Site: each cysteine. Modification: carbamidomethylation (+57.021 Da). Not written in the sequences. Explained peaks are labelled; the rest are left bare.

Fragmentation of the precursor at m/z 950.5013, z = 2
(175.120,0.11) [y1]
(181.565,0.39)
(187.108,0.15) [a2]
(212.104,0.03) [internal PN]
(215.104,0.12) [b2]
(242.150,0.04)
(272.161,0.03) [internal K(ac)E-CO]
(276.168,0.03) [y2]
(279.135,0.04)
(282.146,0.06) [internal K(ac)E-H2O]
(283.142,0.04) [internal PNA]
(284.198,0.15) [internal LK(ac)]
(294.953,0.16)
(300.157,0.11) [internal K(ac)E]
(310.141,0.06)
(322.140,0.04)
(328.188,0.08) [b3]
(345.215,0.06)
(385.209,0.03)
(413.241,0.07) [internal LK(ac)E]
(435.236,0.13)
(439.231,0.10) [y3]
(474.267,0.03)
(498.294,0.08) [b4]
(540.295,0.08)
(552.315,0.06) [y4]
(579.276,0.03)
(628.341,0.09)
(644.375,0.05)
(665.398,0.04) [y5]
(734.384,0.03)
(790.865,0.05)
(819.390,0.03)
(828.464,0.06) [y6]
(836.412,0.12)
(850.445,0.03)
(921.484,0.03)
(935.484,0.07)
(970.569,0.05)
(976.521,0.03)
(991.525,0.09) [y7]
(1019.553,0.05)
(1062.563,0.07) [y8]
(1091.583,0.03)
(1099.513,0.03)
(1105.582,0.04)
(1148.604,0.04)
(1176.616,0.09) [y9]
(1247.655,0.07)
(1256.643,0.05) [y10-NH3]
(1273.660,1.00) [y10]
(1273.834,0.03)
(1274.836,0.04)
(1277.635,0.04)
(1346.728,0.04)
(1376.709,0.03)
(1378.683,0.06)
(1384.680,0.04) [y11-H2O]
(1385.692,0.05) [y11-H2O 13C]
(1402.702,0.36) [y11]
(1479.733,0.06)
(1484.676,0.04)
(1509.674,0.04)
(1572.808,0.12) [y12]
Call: DVLK(ac)EPNAYYLLYTR, 0.99
Modifications: acetylation on K4 | Elemental formula: C89H134N20O26 | Share of listed intensity explained: 58% | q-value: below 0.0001 | Source protein: Ubiquitin carboxyl-terminal hydrolase 10 (UBP10, P53874) | Species: Saccharomyces cerevisiae | Precursor neutral mass: 1898.988 Da

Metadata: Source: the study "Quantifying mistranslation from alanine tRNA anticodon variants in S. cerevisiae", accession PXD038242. The sample under study is from Saccharomyces cerevisiae. Proteins were proteolysed with trypsin. How were the spectra acquired? On Orbitrap Eclipse, using HCD.